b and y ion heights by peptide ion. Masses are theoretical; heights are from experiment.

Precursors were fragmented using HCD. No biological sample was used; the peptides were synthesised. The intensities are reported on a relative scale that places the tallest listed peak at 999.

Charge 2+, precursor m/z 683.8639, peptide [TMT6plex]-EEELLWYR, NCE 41
	[175.119,569] = y1
	[338.182,120] = y2
	[359.213,190] = b1
	[488.255,230] = b2
	[524.262,110] = y3
	[617.298,999] = b3
	[637.346,70] = y4
	[730.382,879] = b4
	[750.430,140] = y5
	[843.466,410] = b5
	[879.472,100] = y6
	[1008.515,110] = y7
	[1029.545,20] = b6

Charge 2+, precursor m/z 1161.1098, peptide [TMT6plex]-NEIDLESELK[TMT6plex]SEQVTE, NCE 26
	[344.213,80] = b1
	[473.256,180] = b2
	[586.340,210] = b3
	[692.310,40] = y6
	[701.367,609] = b4
	[814.451,100] = b5
	[815.459,420] = b10^2
	[858.975,120] = b11^2
	[923.496,360] = b12^2
	[943.493,190] = b6
	[987.525,519] = b13^2
	[1030.525,50] = b7
	[1037.059,999] = b14^2
	[1049.568,110] = y7
	[1087.583,579] = b15^2
	[1272.652,60] = b9
	[1378.726,130] = y10
	[1507.769,40] = y11
	[1620.853,120] = y12

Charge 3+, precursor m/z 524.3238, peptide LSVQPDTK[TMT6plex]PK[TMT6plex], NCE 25
	[201.123,38] = b2
	[237.168,13] = y2^2
	[300.192,13] = b3
	[376.276,51] = y1
	[428.250,89] = b4
	[466.321,51] = y4^2
	[473.328,114] = y2
	[523.834,25] = y5^2
	[549.821,13] = b8^2
	[572.361,999] = y6^2
	[636.390,126] = y7^2
	[685.924,63] = y8^2
	[729.440,38] = y9^2

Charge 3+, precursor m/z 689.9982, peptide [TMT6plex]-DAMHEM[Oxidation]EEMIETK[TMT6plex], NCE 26
	[342.670,60] = b4^2
	[345.197,20] = b1
	[376.276,170] = y1
	[407.192,180] = b5^2
	[416.234,20] = b2
	[477.323,330] = y2
	[480.709,210] = b6^2
	[545.231,260] = b7^2
	[547.275,70] = b3
	[606.366,619] = y3
	[609.752,999] = b8^2
	[675.272,679] = b9^2
	[719.450,390] = y4
	[731.814,200] = b10^2
	[761.360,20] = y10^2
	[796.336,180] = b11^2
	[813.376,60] = b5
	[846.859,40] = b12^2
	[850.491,270] = y5
	[862.399,10] = y12^2
	[979.533,110] = y6
	[1108.576,60] = y7
	[1218.497,20] = b8
	[1255.611,20] = y8
	[1349.537,20] = b9

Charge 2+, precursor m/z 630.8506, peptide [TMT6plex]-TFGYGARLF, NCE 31
	[166.086,90] = y1
	[279.170,150] = y2
	[331.218,300] = b1
	[435.271,30] = y3
	[478.286,170] = b2
	[491.769,999] = b7^2
	[506.309,20] = y4
	[535.308,210] = b3
	[548.311,280] = b8^2
	[563.330,70] = y5
	[698.371,280] = b4
	[726.393,70] = y6
	[755.393,280] = b5
	[783.415,240] = y7
	[826.430,210] = b6
	[930.483,370] = y8

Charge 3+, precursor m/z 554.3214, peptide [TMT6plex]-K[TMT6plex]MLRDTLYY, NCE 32
	[182.081,609] = y1
	[294.218,70] = b1^2
	[345.145,370] = y2
	[359.738,60] = b2^2
	[416.280,50] = b3^2
	[551.844,250] = b5^2
	[602.368,300] = b6^2
	[658.910,999] = b7^2
	[740.442,789] = b8^2
	[943.488,50] = y7
	[1074.529,90] = y8

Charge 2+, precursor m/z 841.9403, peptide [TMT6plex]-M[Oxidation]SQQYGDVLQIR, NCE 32
	[175.119,480] = y1
	[288.203,70] = y2
	[377.206,150] = b1
	[416.262,70] = y3
	[464.238,30] = b2
	[529.346,50] = y4
	[592.296,50] = b3
	[628.414,999] = y5
	[720.355,110] = b4
	[743.441,30] = y6
	[800.462,180] = y7
	[883.418,30] = b5
	[963.526,220] = y8
	[1055.467,220] = b7
	[1154.535,70] = b8
	[1219.643,220] = y10
	[1267.619,50] = b9
	[1306.675,290] = y11
	[1508.762,60] = b11

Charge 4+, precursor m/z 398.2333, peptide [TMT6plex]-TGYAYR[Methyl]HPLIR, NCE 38
	[175.119,589] = y1
	[249.674,350] = y4^2
	[288.203,539] = y2
	[318.203,40] = y5^2
	[331.218,240] = b1
	[388.239,819] = b2
	[401.287,999] = y3
	[403.261,20] = y6^2
	[478.264,470] = b6^2
	[484.793,150] = y7^2
	[498.340,500] = y4
	[520.312,210] = y8^2
	[546.793,100] = b7^2
	[551.303,340] = b3
	[601.843,20] = y9^2
	[622.340,320] = b4
	[630.354,50] = y10^2
	[635.399,110] = y5
	[785.403,170] = b5

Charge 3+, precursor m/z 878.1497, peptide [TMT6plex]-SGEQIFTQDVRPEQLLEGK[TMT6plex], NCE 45
	[317.202,320] = b1
	[374.224,250] = b2
	[376.276,220] = y1
	[433.297,470] = y2
	[503.266,849] = b3
	[562.340,240] = y3
	[631.325,999] = b4
	[675.424,160] = y4
	[699.419,90] = y10^2
	[744.409,330] = b5
	[788.508,70] = y5
	[891.477,110] = b6
	[916.567,20] = y6
	[992.525,40] = b7
	[1045.609,10] = y7
	[1120.584,10] = b8
	[1142.662,40] = y8
	[1235.611,50] = b9
	[1397.831,10] = y10

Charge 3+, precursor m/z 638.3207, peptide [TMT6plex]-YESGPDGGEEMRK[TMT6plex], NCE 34
	[266.692,20] = y2^2
	[332.212,280] = y3^2
	[376.276,150] = y1
	[393.234,110] = b1
	[396.734,140] = y4^2
	[489.766,30] = y6^2
	[518.276,999] = y7^2
	[522.276,160] = b2
	[609.308,70] = b3
	[624.316,50] = y9^2
	[652.827,50] = y10^2
	[663.417,20] = y3
	[666.330,120] = b4
	[696.343,130] = y11^2
	[760.864,110] = y12^2
	[769.343,20] = b12^2
	[878.409,709] = b6
	[992.452,30] = b8
	[1035.545,30] = y7
	[1121.495,40] = b9
	[1250.537,40] = b10

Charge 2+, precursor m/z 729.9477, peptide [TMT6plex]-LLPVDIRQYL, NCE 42
	[132.102,40] = y1
	[295.165,30] = y2
	[343.254,799] = b1
	[423.224,20] = y3
	[456.338,589] = b2
	[518.839,60] = b7^2
	[553.391,30] = b3
	[579.325,350] = y4
	[652.460,80] = b4
	[664.400,10] = b9^2
	[692.409,999] = y5
	[767.486,440] = b5
	[807.436,40] = y6
	[880.570,40] = b6
	[1003.557,190] = y8
	[1116.641,80] = y9

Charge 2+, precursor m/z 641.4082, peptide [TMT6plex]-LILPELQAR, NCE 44
	[175.119,549] = y1
	[246.156,100] = y2
	[343.254,999] = b1
	[374.215,70] = y3
	[456.338,829] = b2
	[487.299,420] = y4
	[569.422,859] = b3
	[616.341,40] = y5
	[713.394,470] = y6
	[795.518,490] = b5
	[826.478,290] = y7
	[908.602,90] = b6
	[939.562,300] = y8
	[1036.660,30] = b7

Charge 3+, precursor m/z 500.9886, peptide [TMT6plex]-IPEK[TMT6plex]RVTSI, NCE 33
	[343.254,500] = b1
	[466.808,999] = y6^2
	[569.350,250] = b3
	[579.856,500] = y8^2

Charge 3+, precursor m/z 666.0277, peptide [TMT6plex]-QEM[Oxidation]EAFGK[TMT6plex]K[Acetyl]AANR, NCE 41
	[120.081,300] = immonium F
	[175.119,999] = y1
	[289.162,140] = y2
	[358.229,949] = b1
	[360.199,200] = y3
	[431.236,280] = y4
	[479.803,70] = y6^2
	[487.271,689] = b2
	[508.314,230] = y7^2
	[581.848,160] = y8^2
	[601.342,230] = y5
	[617.367,500] = y9^2
	[634.307,70] = b3
	[681.888,230] = y10^2
	[698.371,40] = b8^2
	[763.349,90] = b4
	[783.424,40] = b9^2
	[818.942,20] = b10^2
	[834.386,40] = b5
	[911.482,20] = b12^2
	[958.600,20] = y6
	[1015.621,120] = y7
	[1162.689,70] = y8
	[1233.727,60] = y9